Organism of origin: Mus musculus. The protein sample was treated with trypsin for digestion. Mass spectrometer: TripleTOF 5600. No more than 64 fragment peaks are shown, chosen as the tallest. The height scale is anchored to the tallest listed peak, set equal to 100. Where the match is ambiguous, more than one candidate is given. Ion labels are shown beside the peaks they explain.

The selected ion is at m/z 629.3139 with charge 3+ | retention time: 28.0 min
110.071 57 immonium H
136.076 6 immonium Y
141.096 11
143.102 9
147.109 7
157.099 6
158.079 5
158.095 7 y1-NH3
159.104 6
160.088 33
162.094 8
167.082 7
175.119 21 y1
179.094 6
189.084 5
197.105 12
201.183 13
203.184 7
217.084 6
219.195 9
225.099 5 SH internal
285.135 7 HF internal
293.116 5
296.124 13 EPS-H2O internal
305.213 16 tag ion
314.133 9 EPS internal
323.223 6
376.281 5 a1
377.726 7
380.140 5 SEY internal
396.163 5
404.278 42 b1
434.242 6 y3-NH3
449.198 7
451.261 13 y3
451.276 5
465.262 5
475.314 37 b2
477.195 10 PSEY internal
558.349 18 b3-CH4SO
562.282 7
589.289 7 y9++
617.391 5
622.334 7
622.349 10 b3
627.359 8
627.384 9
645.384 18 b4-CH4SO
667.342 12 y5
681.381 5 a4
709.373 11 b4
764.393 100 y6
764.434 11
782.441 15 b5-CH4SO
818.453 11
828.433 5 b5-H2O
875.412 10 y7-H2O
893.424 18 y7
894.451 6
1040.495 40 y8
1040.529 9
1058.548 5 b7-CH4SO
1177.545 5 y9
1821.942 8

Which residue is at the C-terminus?
R (arginine).

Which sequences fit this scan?
  [iTRAQ8plex]-VAM[Oxidation]SHFEPSEYIR, probability 99%

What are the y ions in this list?
y1, y3, y5, y6, y7, y8 and y9.

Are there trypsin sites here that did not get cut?
No missed sites.

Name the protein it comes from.
Aconitate hydratase, mitochondrial (Aco2, Q99KI0), residues 32 to 44.